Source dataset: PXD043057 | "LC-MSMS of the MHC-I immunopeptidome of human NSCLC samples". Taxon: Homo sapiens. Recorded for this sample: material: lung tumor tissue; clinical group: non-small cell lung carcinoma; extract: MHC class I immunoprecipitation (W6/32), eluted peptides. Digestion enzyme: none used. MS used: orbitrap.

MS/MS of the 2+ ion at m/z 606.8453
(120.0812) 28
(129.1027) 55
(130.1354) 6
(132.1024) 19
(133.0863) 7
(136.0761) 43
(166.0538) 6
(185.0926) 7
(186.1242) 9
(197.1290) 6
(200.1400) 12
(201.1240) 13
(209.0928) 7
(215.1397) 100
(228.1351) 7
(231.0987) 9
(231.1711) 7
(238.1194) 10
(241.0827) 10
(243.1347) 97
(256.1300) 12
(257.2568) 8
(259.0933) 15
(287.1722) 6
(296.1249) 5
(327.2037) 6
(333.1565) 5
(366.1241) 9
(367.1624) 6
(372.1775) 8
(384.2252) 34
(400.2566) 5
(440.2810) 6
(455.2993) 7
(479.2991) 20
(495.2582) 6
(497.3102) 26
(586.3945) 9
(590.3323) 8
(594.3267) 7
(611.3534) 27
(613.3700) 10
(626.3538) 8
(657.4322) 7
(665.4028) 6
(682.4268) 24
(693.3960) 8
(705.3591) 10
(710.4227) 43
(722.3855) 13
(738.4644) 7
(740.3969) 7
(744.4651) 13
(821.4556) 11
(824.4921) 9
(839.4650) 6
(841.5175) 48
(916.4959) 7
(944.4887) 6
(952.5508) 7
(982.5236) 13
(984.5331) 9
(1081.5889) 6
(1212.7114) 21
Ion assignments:
* 132.1024 = y1 +L
* 231.1711 = y2 +V
* 586.3945 = y5 +KIN
* 657.4322 = y6 +A
* 744.4651 = y7 +S
* 841.5175 = y8 +P
* 243.1347 = b2 +IE
* 372.1775 = b3 +E
* 982.5236 = b9
* 1081.5889 = b10 +V
* 327.2037 = y3-H2O
* 824.4921 = y8-NH3
* 952.5508 = y9-H2O
* 215.1397 = a2
* 238.1194 = internal PSA-H2O
* 256.1300 = internal PSA
* 287.1722 = internal SAK
* 384.2252 = internal PSAK
* 400.2566 = internal SAKI
* 455.2993 = internal KINV
* 497.3102 = internal PSAKI
* 611.3534 = internal PSAKIN
Ranking:
* IEEPSAKINVL - 99%
PTMs: none
Share of listed intensity explained: 48%
Cleavages seen: 7 of 10
Taxon: Homo sapiens
Neutral mass: 1211.676 Da
Order not fixed by the main ion series: I1-E2, K7-N9